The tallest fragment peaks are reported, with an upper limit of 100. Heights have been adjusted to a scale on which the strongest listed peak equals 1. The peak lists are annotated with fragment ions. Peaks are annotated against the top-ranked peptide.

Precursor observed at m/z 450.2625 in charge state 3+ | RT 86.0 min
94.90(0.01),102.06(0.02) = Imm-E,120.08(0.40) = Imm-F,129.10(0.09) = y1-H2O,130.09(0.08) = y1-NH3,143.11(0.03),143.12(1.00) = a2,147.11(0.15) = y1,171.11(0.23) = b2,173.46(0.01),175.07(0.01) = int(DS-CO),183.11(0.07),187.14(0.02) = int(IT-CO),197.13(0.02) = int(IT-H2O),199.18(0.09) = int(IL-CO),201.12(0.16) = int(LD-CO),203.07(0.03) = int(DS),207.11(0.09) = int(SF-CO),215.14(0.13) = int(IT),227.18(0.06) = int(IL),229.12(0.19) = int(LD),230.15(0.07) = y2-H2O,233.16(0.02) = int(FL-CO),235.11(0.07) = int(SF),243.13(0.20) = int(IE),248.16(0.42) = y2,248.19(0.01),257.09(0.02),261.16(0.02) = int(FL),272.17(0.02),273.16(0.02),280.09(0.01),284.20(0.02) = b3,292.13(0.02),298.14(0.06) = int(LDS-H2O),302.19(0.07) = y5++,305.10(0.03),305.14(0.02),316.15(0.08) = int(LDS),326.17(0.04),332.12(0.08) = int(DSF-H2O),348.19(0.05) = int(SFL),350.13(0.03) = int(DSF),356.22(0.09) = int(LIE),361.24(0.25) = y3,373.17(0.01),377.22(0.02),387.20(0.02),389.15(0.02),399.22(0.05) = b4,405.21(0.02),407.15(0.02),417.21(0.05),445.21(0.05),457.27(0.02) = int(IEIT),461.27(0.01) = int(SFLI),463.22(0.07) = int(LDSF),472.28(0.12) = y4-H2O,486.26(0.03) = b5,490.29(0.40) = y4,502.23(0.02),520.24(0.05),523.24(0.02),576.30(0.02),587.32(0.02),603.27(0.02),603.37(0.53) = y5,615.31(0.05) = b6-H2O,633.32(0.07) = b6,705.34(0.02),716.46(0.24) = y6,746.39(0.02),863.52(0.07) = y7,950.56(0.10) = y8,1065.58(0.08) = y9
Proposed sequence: GILDSFLIEITK
How sure: very high, 99%
PTMs: none | Chemical formula: C63H105N13O19 | Precursor mass error: +0.5 ppm | Matched intensity: 89% | Backbone bonds with an ion: 10 of 11 | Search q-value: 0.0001 | Residues whose order the peaks leave open: G1-I2

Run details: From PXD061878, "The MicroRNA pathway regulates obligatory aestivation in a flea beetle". Material from Psylliodes chrysocephalus was analysed. The sample: material: whole body, adult females (pool of 4). Protease used: trypsin. How were the spectra acquired? On Q Exactive, using HCD.